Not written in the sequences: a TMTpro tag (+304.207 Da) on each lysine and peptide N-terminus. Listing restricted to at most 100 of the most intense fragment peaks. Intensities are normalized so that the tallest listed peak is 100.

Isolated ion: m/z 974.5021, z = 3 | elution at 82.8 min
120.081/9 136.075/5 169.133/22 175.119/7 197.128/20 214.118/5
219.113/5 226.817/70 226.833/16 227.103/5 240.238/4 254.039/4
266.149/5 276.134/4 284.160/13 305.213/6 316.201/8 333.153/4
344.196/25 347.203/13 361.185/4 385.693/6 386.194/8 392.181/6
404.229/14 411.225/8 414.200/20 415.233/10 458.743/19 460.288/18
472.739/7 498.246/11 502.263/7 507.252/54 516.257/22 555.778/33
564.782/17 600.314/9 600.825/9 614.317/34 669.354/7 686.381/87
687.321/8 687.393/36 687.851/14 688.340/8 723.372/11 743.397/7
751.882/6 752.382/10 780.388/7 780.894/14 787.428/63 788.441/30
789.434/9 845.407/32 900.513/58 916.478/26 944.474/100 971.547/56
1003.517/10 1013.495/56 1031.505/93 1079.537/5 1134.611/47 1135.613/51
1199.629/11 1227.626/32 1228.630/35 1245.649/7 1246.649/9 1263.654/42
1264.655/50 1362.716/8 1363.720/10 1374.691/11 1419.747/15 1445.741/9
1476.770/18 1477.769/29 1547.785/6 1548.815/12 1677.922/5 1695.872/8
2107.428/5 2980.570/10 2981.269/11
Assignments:
  175.12 y1 +R
  347.20 y3 +AT
  460.29 y4 +I
  686.38 y6 +PE
  787.43 y7 +T
  900.51 y8 +I
  971.55 y9 +A
  1134.61 y10 +Y
  1263.65 y11 +E
  1362.72 y12 +V
  1419.75 y13 +G
  1476.77 y14 +G
  845.41 b5
  944.47 b6 +V
  472.74 b6(2+)
  1031.51 b7 +S
  516.26 b7(2+)
  564.78 b8(2+) +P
  1227.63 b9 +V
  614.32 b9(2+)
  1374.69 b10 +F
  687.85 b10(2+)
  1445.74 b11 +A
  723.37 b11(2+)
  751.88 b12(2+) +G
  780.39 b13(2+) +G
  669.35 y6-NH3
  1245.65 y11-H2O
  385.69 b4-H2O(2+)
  414.20 b5-H2O(2+)
  1013.50 b7-H2O
  507.25 b7-H2O(2+)
  555.78 b8-H2O(2+)
  916.48 a6
  1003.52 a7
  1199.63 a9
  169.13 internal PV-CO
  197.13 internal PV
  214.12 internal GGV
  219.11 internal FA
  227.10 internal PE
  266.15 internal VSP-H2O
  276.13 internal FAG
  284.16 internal VSP
  333.15 internal FAGG
  344.20 internal PVF
  392.18 internal VEY
  411.23 internal PEIA
  415.23 internal PVFA
  120.08 Imm-F
  136.08 Imm-Y
  305.21 whole tag
  780.89 b13(2+) iso1
  1135.61 y10 iso1
  1228.63 b9 iso1
  1246.65 y11-H2O iso1
  1264.66 y11 iso1
  1363.72 y12 iso1
  1477.77 y14 iso1
Sequences that fit: {"NH(ox)DTGVSPVFAGGVEYAITPEIATR": "likely, 70%"}
Observed mass: 2920.484 Da

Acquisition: The digest was prepared with trypsin. Mass spectrometer: Orbitrap Fusion Lumos.